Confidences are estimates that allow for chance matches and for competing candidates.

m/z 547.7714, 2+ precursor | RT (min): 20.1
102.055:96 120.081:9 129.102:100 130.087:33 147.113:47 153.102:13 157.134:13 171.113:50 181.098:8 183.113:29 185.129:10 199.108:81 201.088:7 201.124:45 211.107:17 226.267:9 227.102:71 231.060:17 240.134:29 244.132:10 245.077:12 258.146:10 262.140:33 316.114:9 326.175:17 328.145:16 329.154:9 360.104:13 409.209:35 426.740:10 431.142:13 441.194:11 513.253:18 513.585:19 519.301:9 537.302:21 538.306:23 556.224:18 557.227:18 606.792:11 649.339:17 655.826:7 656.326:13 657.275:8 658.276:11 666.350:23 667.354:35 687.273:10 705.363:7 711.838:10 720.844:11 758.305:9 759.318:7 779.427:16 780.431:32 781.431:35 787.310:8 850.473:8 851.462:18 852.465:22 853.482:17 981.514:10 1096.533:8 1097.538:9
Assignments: y1+ +K 147.113, y2+ +D 262.140, y3+ +F 409.209, y4+ +K 537.302, y5+ +E 666.350, y6+ +L 779.427, y7+ +A 850.473, b2+ +DE 245.077, b3+ +A 316.114, y1-H2O+ 129.102, y1-NH3+ 130.087, y2-H2O+ 244.132, y4-H2O+ 519.301, imm. E 102.055, imm. F 120.081
Candidates: {"DEALEKFDK": "99%"}
Modifications: none
Theoretical neutral mass: 1093.5292 Da
Error: -0.8 ppm
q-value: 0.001
Order not fixed by the main ion series: D1-E2

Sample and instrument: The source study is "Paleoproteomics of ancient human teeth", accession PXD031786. The sample is from Homo sapiens. Sample conditions: material: ancient tooth. The digestion used trypsin. Instrument: Orbitrap Exploris 480.